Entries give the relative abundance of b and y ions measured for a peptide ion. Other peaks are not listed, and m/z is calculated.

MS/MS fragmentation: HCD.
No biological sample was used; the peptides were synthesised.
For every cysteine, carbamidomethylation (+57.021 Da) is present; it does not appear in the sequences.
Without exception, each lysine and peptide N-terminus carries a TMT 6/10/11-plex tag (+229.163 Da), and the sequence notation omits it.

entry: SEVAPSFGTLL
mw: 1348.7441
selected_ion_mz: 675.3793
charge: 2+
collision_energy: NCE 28
x: [245.19, 346.23, 403.26, 446.24, 545.31, 550.32, 616.35, 713.40, 734.41, 800.44, 947.50, 1004.53, 1105.57]
I: [310, 20, 20, 20, 200, 50, 999, 20, 60, 320, 140, 130, 250]
ann: ["y2", "y3", "y4", "b2", "b3", "y5", "b4", "b5", "y7", "b6", "b7", "b8", "b9"]

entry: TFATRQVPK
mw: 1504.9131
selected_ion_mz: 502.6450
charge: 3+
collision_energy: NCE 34
x: [237.17, 331.22, 376.28, 403.74, 467.77, 473.33, 478.29, 517.30, 549.32, 565.83, 572.40, 588.36, 650.37, 700.46]
I: [170, 50, 200, 350, 180, 999, 80, 110, 160, 40, 90, 140, 100, 90]
ann: ["y2++", "b1", "y1", "b5++", "b6++", "y2", "b2", "b7++", "b3", "b8++", "y3", "y8++", "b4", "y4"]

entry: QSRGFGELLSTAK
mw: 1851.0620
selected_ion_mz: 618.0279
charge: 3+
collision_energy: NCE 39
x: [120.08, 274.68, 301.18, 318.20, 329.70, 358.23, 376.28, 403.23, 431.74, 445.26, 447.31, 496.26, 548.36, 552.80, 601.36, 609.35, 635.39, 652.86, 703.39, 704.41, 738.90, 747.93, 748.48, 805.45, 861.56, 991.52, 1104.60, 1217.68, 1494.85]
I: [140, 20, 110, 20, 40, 120, 669, 30, 70, 50, 599, 939, 430, 410, 50, 280, 999, 140, 50, 50, 30, 50, 270, 20, 90, 160, 70, 30, 20]
ann: ["immonium F", "y3++", "b3++", "y4++", "b4++", "b1", "y1", "b5++", "b6++", "b2", "y2", "b7++", "y3", "b8++", "b3", "b9++", "y4", "b10++", "b11++", "y11++", "b12++", "y12++", "y5", "b5", "y6", "b7", "b8", "b9", "y12"]

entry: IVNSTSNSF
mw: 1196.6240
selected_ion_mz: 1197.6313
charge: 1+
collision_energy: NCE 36
x: [253.12, 343.25, 442.32, 556.37, 643.40, 744.45, 831.48, 945.52, 1032.55]
I: [20, 999, 509, 460, 240, 130, 70, 80, 20]
ann: ["y2", "b1", "b2", "b3", "b4", "b5", "b6", "b7", "b8"]

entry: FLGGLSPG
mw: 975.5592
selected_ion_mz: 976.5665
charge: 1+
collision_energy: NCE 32
x: [173.09, 260.12, 377.24, 490.32, 547.34, 600.34, 604.37, 717.45, 804.48, 901.53]
I: [80, 60, 609, 470, 280, 20, 699, 859, 999, 10]
ann: ["y2", "y3", "b1", "b2", "b3", "y7", "b4", "b5", "b6", "b7"]

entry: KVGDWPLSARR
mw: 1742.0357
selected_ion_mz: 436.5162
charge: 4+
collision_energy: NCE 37
x: [175.12, 201.63, 245.15, 294.22, 343.75, 350.22, 372.26, 402.26, 429.78, 443.26, 489.29, 522.82, 523.65, 571.34, 578.81, 602.37, 627.88, 699.43, 858.54, 885.51]
I: [210, 10, 20, 40, 20, 140, 30, 20, 999, 260, 100, 250, 20, 10, 20, 40, 10, 50, 10, 10]
ann: ["y1", "y3++", "y4++", "b1++", "b2++", "y6++", "b3++", "y3", "b4++", "y7++", "y4", "b5++", "b10+++", "b6++", "y10++", "y5", "b7++", "y6", "b4", "y7"]

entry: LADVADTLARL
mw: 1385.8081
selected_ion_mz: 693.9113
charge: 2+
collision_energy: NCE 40
x: [132.10, 288.20, 343.25, 359.24, 414.29, 472.32, 529.32, 573.37, 628.39, 688.40, 699.42, 759.44, 814.45, 858.50, 915.50, 973.53, 1028.58, 1044.57, 1099.62]
I: [10, 80, 549, 100, 240, 50, 999, 929, 440, 50, 220, 70, 689, 410, 260, 80, 60, 210, 80]
ann: ["y1", "y2", "b1", "y3", "b2", "y4", "b3", "y5", "b4", "y6", "b5", "y7", "b6", "y8", "b7", "y9", "b8", "y10", "b9"]

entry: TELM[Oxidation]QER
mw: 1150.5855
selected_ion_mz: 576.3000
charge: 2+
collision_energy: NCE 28
x: [175.12, 304.16, 331.22, 432.22, 460.26, 573.34, 579.26, 692.34, 720.38, 821.38, 848.44, 977.48]
I: [999, 60, 160, 40, 470, 519, 30, 120, 300, 80, 150, 310]
ann: ["y1", "y2", "b1", "y3", "b2", "b3", "y4", "y5", "b4", "y6", "b5", "b6"]

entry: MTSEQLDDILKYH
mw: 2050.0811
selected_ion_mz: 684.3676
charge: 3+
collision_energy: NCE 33
x: [156.08, 319.14, 338.70, 361.21, 395.24, 451.79, 462.26, 509.30, 549.29, 566.81, 623.36, 676.40, 678.33, 789.48, 806.39, 866.98, 902.57, 919.48, 948.51, 1017.59, 1034.50, 1132.62, 1149.53, 1262.61]
I: [999, 230, 70, 50, 110, 110, 60, 70, 120, 40, 20, 210, 260, 200, 280, 330, 40, 50, 190, 40, 60, 50, 220, 30]
ann: ["y1", "y2", "y3++", "b1", "y4++", "y5++", "b2", "y6++", "b3", "y7++", "y8++", "y3", "b4", "y4", "b5", "b11++", "y5", "b6", "b12++", "y6", "b7", "y7", "b8", "b9"]

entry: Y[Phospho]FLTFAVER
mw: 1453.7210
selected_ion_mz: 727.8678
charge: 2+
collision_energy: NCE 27
x: [175.12, 304.16, 403.23, 473.20, 474.27, 620.27, 621.34, 733.35, 834.40, 835.47, 981.47, 982.54, 1052.51, 1151.57, 1280.62]
I: [999, 210, 170, 160, 240, 80, 160, 350, 160, 80, 120, 120, 190, 180, 330]
ann: ["y1", "y2", "y3", "b1", "y4", "b2", "y5", "b3", "b4", "y7", "b5", "y8", "b6", "b7", "b8"]

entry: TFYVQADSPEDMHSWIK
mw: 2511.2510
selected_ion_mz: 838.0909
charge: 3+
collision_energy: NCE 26
x: [331.22, 376.28, 450.27, 478.29, 489.36, 515.79, 573.30, 641.35, 675.44, 686.35, 729.87, 740.42, 762.47, 787.38, 822.90, 868.48, 875.90, 899.53, 919.42, 939.51, 1012.46, 1030.57, 1054.54, 1069.00, 1141.57, 1145.60, 1274.64, 1367.67, 1371.69, 1482.69, 1613.74]
I: [90, 629, 390, 80, 529, 340, 100, 170, 609, 360, 869, 260, 999, 80, 50, 230, 599, 290, 509, 150, 120, 50, 749, 180, 400, 80, 40, 80, 90, 220, 140]
ann: ["b1", "y1", "y5++", "b2", "y2", "y6++", "y7++", "b3", "y3", "y9++", "y10++", "b4", "y4", "y11++", "y12++", "b5", "b13++", "y5", "b14++", "b6", "b15++", "y6", "b7", "b16++", "b8", "y7", "y8", "b10", "y9", "b11", "b12"]

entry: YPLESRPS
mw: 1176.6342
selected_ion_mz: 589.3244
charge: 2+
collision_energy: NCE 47
x: [203.10, 359.20, 393.23, 446.24, 488.28, 490.29, 575.28, 603.37, 688.36, 732.41, 785.42, 819.45]
I: [809, 150, 999, 529, 30, 130, 80, 280, 70, 200, 350, 70]
ann: ["y2", "y3", "b1", "y4", "b6++", "b2", "y5", "b3", "y6", "b4", "y7", "b5"]

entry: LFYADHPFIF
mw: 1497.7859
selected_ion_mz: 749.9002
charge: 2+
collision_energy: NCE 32
x: [166.09, 279.17, 343.25, 426.24, 488.76, 490.32, 523.29, 537.28, 610.82, 660.35, 667.36, 724.42, 839.45, 976.51, 1156.55]
I: [10, 70, 60, 20, 629, 60, 190, 190, 709, 20, 310, 80, 999, 639, 10]
ann: ["y1", "y2", "b1", "y3", "b6++", "b2", "y4", "b7++", "b8++", "y5", "b9++", "b4", "b5", "b6", "y9"]